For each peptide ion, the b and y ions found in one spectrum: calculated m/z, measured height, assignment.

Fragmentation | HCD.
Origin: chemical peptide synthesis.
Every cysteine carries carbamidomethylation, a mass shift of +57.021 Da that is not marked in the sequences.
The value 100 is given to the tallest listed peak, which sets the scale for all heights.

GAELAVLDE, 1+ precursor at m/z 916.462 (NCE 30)
[129.066,19] (b2)
[148.060,4] (y1)
[258.108,50] (b3)
[263.087,16] (y2)
[371.193,48] (b4)
[376.171,11] (y3)
[442.230,100] (b5)
[475.240,5] (y4)
[541.298,45] (b6)
[546.277,2] (y5)
[654.382,5] (b7)

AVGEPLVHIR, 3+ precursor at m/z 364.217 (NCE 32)
[171.113,20] (b2)
[175.119,24] (y1)
[213.135,8] (y3^2)
[262.669,5] (y4^2)
[288.203,15] (y2)
[319.211,8] (y5^2)
[367.737,64] (y6^2)
[425.262,63] (y3)
[524.330,100] (y4)
[637.414,63] (y5)
[734.467,85] (y6)
[920.531,1] (y8)

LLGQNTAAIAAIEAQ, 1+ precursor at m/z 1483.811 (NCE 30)
[147.076,7] (y1)
[218.114,9] (y2)
[227.175,12] (b2)
[412.255,13] (b4)
[460.240,6] (y4)
[526.298,14] (b5)
[602.314,6] (y6)
[627.346,20] (b6)
[698.383,36] (b7)
[715.398,6] (y7)
[769.420,100] (b8)
[882.504,49] (b9)
[953.541,49] (b10)
[1024.579,51] (b11)
[1137.663,6] (b12)

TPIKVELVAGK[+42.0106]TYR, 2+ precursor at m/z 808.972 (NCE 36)
[175.119,17] (y1)
[199.108,39] (b2)
[312.192,20] (b3)
[440.287,11] (b4)
[539.355,11] (b5)
[666.357,20] (y5)
[737.394,40] (y6)
[836.462,49] (y7)
[949.547,47] (y8)
[1078.589,100] (y9)
[1177.658,88] (y10)
[1305.753,46] (y11)
[1418.837,15] (y12)

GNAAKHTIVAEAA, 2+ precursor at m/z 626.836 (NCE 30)
[161.092,44] (y2)
[172.072,20] (b2)
[243.109,18] (b3)
[290.135,11] (y3)
[314.146,6] (b4)
[340.677,9] (b7^2)
[361.172,8] (y4)
[397.219,27] (b8^2)
[446.754,38] (b9^2)
[460.240,6] (y5)
[482.272,62] (b10^2)
[546.793,100] (b11^2)
[582.312,56] (b12^2)
[680.347,12] (b7)
[793.432,30] (b8)
[892.500,48] (b9)
[963.537,24] (b10)
[1092.580,17] (b11)